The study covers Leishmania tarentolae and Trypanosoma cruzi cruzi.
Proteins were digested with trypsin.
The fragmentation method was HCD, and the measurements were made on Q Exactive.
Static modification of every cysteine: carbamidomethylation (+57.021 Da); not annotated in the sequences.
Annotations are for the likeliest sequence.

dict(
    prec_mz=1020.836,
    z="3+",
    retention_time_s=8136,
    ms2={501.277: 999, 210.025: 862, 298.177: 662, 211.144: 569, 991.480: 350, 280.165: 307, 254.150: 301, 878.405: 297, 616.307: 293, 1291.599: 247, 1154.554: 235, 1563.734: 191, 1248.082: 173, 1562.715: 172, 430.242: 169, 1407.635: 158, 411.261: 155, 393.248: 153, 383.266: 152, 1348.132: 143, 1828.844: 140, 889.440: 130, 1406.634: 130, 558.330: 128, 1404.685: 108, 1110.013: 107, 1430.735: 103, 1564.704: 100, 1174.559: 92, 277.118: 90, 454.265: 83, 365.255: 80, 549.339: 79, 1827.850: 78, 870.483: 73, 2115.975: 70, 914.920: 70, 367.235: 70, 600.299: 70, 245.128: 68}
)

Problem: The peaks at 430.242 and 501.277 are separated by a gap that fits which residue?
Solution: The separation is 71.035, consistent with alanine (A) at residue mass 71.037.

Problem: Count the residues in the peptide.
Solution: Number of residues: 27.

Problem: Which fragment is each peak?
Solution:
430.242,y4
501.277,y5 +A
616.307,y6 +D
878.405,y8 +FD
991.480,y9 +I
1154.554,y10 +Y
1291.599,y11 +H
1406.634,y12 +D
1562.715,y14 +GV
1827.850,y16 +HQ
254.150,b3 +GVP
367.235,b4 +L
454.265,b5 +S
549.339,b6-H2O
211.144,internal PL
277.118,internal FE
280.165,internal PLS-H2O
298.177,internal PLS
411.261,internal PLSL
558.330,internal PLSLF
1407.635,y12 13C
1828.844,y16 13C

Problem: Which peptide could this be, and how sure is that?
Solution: GVPLSLFEYNIHQGVDHYIFDDAPSAR
Conf.: very strong

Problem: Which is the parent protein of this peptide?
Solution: Uncharacterized protein (LtaPh_1503300, A0A640KHI2, Leishmania tarentolae), residues 530 to 556.

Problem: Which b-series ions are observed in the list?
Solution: b3, b4 and b5.

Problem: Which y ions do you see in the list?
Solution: y4, y5, y6, y8, y9, y10, y11, y12, y14 and y16.